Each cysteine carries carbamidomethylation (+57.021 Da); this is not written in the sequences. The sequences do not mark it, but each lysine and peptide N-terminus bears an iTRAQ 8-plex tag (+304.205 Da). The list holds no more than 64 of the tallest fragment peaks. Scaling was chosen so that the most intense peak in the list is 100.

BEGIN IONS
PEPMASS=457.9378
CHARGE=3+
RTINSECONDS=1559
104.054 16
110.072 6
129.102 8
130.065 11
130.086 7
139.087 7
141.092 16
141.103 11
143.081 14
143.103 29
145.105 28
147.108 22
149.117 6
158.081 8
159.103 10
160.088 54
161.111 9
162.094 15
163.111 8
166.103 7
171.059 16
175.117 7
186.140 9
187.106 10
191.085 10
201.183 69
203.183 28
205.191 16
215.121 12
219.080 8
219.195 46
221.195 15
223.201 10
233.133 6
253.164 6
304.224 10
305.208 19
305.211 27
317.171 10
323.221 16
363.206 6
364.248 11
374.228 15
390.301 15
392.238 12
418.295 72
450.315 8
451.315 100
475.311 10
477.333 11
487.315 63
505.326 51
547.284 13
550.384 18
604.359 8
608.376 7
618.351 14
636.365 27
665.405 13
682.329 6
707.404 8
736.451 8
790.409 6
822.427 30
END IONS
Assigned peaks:
| m/z | ion |
|---|---|
| 104.054 | immonium M |
| 305.211 | intact tag |
| 390.301 | a1 |
| 418.295 | b1 |
| 451.315 | y1 |
| 477.333 | a2 |
| 487.315 | b2-H2O |
| 505.326 | b2 |
| 550.384 | y2 |
| 608.376 | a3 |
| 618.351 | b3-H2O |
| 636.365 | b3 |
| 665.405 | y3 |
| 707.404 | b4 |
| 736.451 | y4 |
| 822.427 | b5 |
Best hit: ISMADVK
Confidence: 99%
Molecular formula: C46[13C]14H106N14[15N]2O17S | Monoisotopic mass: 1370.8053 Da | Precursor mass error: -10.0 ppm | Bond coverage: 6 of 6 | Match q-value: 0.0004 | From protein: Scaffold protein ILK (Ilk, O55222) | Protein's organism: Mus musculus | Precursor neutral mass: 1370.792 Da

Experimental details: This sample is of Mus musculus origin. The sample: material: cultured fibroblast cells; time: 24 h treatment; medium: DMEM with 10% fetal bovine serum; mixed in run: normal NIH-3T3 and Ras-transformed NIH-3T3 cells treated with vehicle (DMSO), geldanamycin, PU-H71 or pochoxime A. Digestion was done with trypsin. For these measurements the instrument was TripleTOF 5600.